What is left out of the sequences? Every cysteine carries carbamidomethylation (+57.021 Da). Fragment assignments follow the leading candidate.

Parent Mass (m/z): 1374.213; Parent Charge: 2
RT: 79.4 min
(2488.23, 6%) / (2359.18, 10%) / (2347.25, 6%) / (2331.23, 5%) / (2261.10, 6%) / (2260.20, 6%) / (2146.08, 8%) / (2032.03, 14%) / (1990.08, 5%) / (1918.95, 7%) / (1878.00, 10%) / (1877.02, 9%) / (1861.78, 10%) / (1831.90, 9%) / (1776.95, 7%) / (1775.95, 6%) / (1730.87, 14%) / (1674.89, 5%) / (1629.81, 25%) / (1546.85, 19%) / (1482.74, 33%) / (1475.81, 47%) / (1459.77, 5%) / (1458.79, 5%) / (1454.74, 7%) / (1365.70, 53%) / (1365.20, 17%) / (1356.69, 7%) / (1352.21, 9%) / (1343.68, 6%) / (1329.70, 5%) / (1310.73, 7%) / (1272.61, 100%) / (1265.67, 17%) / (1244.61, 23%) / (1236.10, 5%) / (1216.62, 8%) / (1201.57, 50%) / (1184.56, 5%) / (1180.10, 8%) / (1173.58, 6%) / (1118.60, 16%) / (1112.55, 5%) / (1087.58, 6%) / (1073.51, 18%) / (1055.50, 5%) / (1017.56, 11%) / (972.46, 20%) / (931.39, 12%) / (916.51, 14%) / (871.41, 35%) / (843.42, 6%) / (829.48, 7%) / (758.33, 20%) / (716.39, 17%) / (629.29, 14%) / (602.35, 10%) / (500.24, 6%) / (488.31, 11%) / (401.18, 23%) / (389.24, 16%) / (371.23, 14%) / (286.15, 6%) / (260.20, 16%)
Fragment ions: 260.20 y2 +IK, 389.24 y3 +E, 488.31 y4 +V, 602.35 y5 +N, 716.39 y6 +N, 829.48 y7 +L, 916.51 y8 +S, 1017.56 y9 +T, 1118.60 y10 +T, 1265.67 y11 +F, 1475.81 y13 +PI, 1546.85 y14 +A, 1674.89 y15 +Q, 1775.95 y16 +T, 1990.08 y18 +IT, 2347.25 y21 +VEE, 286.15 b2 +RE, 401.18 b3 +D, 500.24 b4 +V, 629.29 b5 +E, 758.33 b6 +E, 871.41 b7 +I, 972.46 b8 +T, 1073.51 b9 +T, 1201.57 b10 +Q, 1272.61 b11 +A, 1482.74 b13 +PI, 1629.81 b14 +F, 1730.87 b15 +T, 1831.90 b16 +T, 1918.95 b17 +S, 2032.03 b18 +L, 2146.08 b19 +N, 2359.18 b21 +NV, 1180.10 b21²⁺, 2488.23 b22 +E, 1244.61 b22²⁺, 371.23 y3-H2O, 1458.79 y13-NH3, 1055.50 b9-H2O, 1236.10 b22-NH3²⁺, 843.42 a7, 1454.74 a13, 1365.20 prec-H2O²⁺, 1365.70 prec-NH3²⁺, 1776.95 y16 isotope
Interpretation: REDVEEITTQAPIFTTSLNNVEIK (99%)
Modified residues: none; Formula: C119H195N31O43; Monoisotopic mass: 2746.4025 Da; Backbone bonds with an ion: 20 of 23; Precursor neutral mass: 2746.411 Da; Order taken from the database: R1-E2, P12-I13, I23-K24

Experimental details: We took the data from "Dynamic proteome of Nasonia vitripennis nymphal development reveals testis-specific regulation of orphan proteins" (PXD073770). Sample organism: Nasonia vitripennis. Enzyme used for proteolysis: trypsin. MS/MS acquired on Q Exactive HF.